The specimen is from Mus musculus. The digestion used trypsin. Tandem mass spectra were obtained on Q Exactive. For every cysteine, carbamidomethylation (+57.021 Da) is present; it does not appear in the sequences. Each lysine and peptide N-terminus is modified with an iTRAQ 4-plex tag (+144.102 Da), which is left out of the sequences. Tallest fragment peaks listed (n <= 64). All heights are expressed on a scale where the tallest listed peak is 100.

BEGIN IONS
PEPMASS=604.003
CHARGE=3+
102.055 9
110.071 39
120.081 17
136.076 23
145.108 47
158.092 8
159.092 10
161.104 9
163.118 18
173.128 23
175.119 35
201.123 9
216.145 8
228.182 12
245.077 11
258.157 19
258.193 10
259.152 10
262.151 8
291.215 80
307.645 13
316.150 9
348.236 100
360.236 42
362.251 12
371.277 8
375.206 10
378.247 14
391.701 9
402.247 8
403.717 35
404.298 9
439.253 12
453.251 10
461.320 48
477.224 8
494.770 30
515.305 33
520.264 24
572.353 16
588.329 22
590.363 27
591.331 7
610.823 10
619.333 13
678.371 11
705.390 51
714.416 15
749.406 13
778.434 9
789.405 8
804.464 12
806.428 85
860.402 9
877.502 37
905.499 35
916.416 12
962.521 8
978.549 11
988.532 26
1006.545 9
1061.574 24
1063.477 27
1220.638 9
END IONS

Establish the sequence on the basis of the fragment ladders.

Neutral mass 1808.987 Da (precursor m/z 604.003, 3+).

y ions: C-terminus first, starting mass water plus a proton (19.018):
y1 291.215: +272.197 = K(+144.10)
y2 348.236: +57.021 = G
y3 461.320: +113.084 = L/I
y4 590.363: +129.043 = E
y5 705.390: +115.027 = D
y6 804.464: +99.074 = V
From: last y ion; to: whole peptide (MH+); difference: 1005.53 = an open gap

Reading the b ions from the N-terminus, with a proton (1.007) as the start:
b? 515.305: +514.298 = an open gap
b? 678.371: +163.066 = Y
b? 749.406: +71.035 = A
b? 806.428: +57.022 = G
b? 905.499: +99.071 = V
b? 1006.545: +101.046 = T
b? 1220.638: +214.093 = a gap, perhaps D + V

Partial sequence: [gap 514.298]YAGVTVDELGK. L stands for leucine or isoleucine, which have the same mass.

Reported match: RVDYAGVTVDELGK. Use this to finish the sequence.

- [+144.1021]-RVD: calculated 514.299, observed 514.298
Calculated mass 1808.988 Da; observed 1808.987 Da.

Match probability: 99%
Peak annotations: 348.236 is y2, 806.428 is b6, 291.215 is y1, 705.390 is y5, 461.320 is y3, 145.108 is intact tag, 877.502 is a7, 905.499 is b7, 403.717 is b6++, 515.305 is b3, 494.770 is b8-H2O++, 590.363 is y4, 988.532 is b8-H2O, 173.128 is int(VT-CO), 136.076 is Y immonium, 258.157 is b3++, 572.353 is y4-H2O, 749.406 is b5, 804.464 is y6, 245.077 is int(DE), 978.549 is a8, 678.371 is b4, 453.251 is b7++, 610.823 is b10++, 375.206 is b5++, 1006.545 is b8, 316.150 is int(TVD), 778.434 is a6, 1220.638 is b10, 102.055 is E immonium, 201.123 is int(VT), 789.405 is b6-NH3